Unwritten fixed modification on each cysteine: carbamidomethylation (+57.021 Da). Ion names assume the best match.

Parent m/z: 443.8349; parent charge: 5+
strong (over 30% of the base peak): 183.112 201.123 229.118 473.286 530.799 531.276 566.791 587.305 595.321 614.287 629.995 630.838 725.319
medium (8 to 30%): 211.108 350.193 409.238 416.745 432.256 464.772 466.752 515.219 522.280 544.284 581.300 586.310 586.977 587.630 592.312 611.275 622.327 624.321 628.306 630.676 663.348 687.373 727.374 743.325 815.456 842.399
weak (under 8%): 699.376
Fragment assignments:
- 201.123: a(2)
- 211.108: b(2)-H2O
- 229.118: b(2)
- 416.745: y(6)++
- 432.256: y(3)
- 464.772: y(7)-NH3++
- 473.286: y(7)++
- 515.219: int ERDN
- 530.799: y(8)++
- 586.310: y(9)-H2O++
- 586.977: y(14)+++
- 595.321: y(9)++
- 622.327: y(10)-NH3++
- 629.995: y(15)+++
- 630.838: y(10)++
- 815.456: y(6)-NH3
- 842.399: b(7)
Top hit: VEVERDNLAEDIMRLREK
How sure: 99%
PTMs: none
Molecular formula: C92H159N29O32S
Bond coverage: 10 of 17
From protein: Vimentin (VIM, P08670)
Organism: Homo sapiens

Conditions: Sample species: Homo sapiens. Recorded for this sample: clinical group: rheumatoid arthritis; material: CD14+ monocytes; method: LC-MS/MS Q Exactive. Digest: trypsin. The spectra were recorded with HCD fragmentation.